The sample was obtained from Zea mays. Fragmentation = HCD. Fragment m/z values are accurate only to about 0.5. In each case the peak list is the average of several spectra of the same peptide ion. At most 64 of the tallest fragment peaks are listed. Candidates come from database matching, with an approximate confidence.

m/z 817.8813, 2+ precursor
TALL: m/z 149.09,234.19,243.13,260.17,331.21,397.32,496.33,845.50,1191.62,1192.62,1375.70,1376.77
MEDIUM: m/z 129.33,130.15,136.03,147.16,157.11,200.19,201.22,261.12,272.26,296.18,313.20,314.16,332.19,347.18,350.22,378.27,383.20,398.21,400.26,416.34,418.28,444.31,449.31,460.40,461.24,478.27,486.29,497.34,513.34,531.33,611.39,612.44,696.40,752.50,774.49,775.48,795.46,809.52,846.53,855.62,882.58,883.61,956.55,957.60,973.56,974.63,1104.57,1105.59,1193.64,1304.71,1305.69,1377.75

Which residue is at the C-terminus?
Lysine, i.e. K.

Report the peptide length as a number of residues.
Residue count: 14.

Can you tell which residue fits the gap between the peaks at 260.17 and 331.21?
The difference is 71.04, which corresponds to alanine (A), residue mass 71.04.

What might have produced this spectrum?
MQALSMQAYDVYSK, near certain, 99%

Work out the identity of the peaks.
331.21 = b3, 260.17 = b2, 1191.62 = y10, 1192.62 = y10 13C, 496.33 = y4, 397.32 = y3, 845.50 = y7, 243.13 = b2-NH3, 1375.70 = y12, 234.19 = y2, 1376.77 = y12 13C, 774.49 = y6, 1104.57 = y9, 611.39 = y5, 136.03 = Y immonium, 1304.71 = y11, 147.16 = y1, 973.56 = y8, 846.53 = y7 13C, 956.55 = y8-NH3, 1105.59 = y9 13C, 1305.69 = y11 13C, 314.16 = b3-NH3, 531.33 = b5, 775.48 = y6 13C, 313.20 = b3-H2O, 612.44 = y5 13C, 497.34 = y4 13C, 957.60 = y8-NH3 13C, 513.34 = b5-H2O, 398.21 = y3 13C, 444.31 = b4, 974.63 = y8 13C, 416.34 = a4, 752.50 = y13(2+)